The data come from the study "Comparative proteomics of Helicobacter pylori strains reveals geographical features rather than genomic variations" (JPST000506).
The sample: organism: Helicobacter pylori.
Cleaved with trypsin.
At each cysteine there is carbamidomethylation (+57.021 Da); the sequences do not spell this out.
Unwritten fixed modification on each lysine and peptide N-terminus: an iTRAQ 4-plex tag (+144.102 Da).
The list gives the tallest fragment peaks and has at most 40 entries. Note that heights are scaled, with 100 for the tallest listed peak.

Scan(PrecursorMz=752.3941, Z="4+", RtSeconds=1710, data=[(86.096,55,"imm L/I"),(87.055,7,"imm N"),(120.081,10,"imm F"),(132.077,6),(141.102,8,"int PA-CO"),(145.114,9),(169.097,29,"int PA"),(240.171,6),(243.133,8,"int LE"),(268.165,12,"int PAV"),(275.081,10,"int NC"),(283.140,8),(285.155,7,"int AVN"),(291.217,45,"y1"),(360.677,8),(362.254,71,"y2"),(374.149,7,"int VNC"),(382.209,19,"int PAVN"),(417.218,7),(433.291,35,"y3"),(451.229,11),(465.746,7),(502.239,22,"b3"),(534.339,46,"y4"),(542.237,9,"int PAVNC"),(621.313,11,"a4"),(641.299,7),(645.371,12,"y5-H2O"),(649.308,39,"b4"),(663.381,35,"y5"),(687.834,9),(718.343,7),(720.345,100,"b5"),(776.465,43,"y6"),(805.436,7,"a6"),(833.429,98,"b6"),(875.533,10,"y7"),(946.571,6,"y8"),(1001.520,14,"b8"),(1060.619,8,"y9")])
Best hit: ENNFALPAVNCVGTDSINAVLETAAK
Confidence: almost certain, 99%
Close rivals: none
Precursor mass error: +3.4 ppm; Explained intensity: 90%; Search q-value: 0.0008; Precursor neutral mass: 3005.547 Da